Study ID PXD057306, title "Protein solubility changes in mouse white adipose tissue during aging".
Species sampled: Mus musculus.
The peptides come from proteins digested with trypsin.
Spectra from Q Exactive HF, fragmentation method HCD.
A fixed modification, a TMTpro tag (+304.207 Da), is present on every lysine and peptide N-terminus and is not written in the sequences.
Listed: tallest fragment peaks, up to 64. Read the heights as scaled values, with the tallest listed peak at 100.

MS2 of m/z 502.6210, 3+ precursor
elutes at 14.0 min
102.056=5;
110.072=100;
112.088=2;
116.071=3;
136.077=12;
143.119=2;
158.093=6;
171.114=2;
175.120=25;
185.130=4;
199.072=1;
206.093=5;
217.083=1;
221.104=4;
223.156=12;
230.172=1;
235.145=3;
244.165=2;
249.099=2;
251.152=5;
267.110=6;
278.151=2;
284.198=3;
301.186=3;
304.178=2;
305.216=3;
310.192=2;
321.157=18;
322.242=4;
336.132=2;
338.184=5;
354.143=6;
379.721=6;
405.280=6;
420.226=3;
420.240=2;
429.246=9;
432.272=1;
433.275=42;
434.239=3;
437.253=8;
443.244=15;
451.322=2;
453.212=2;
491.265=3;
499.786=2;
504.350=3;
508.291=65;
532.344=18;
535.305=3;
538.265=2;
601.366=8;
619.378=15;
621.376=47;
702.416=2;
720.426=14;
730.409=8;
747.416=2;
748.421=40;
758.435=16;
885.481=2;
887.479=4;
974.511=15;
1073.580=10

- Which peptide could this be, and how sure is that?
  QVSEHIAVYR
Confidence: 0.99

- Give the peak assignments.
  E immonium (102.06); H immonium (110.07); R-NH3 immonium (112.09); Y immonium (136.08); int. AV-CO (143.12); y1-NH3 (158.09); int. AV (171.11); y1 (175.12); int. IA (185.13); int. SE-H2O (199.07); int. SE (217.08); int. HI-CO (223.16); int. EH-H2O (249.10); int. HI (251.15); int. EH (267.11); int. IAV (284.20); intact tag (305.22); y2-NH3 (321.16); int. SEH-H2O (336.13); y2 (338.18); int. SEH (354.14); y6²⁺ (379.72); a1 (405.28); y3-NH3 (420.23); b1 (433.28); b5-H2O²⁺ (434.24); y3 (437.25); b5²⁺ (443.24); int. VSEH (453.21); y4-NH3 (491.27); b6²⁺ (499.79); a2 (504.35); y4 (508.29); b2 (532.34); b7²⁺ (535.31); b3-H2O (601.37); b3 (619.38); y5 (621.38); a4 (720.43); b4-H2O (730.41); b4 (748.42); y6 (758.44); b5 (885.48); y7 (887.48); y8 (974.51); y9 (1073.58)

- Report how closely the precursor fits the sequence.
  From the calculated m/z, 502.6180, an error of +5.9 ppm follows.

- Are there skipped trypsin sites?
  None were missed.

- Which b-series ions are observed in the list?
  b1, b2, b3, b4, b5, b6 and b7.

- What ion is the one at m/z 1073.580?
  Ion: y9. m/z: 1073.580. Corresponds to the last 9 residues (VSEHIAVYR), charge 1+.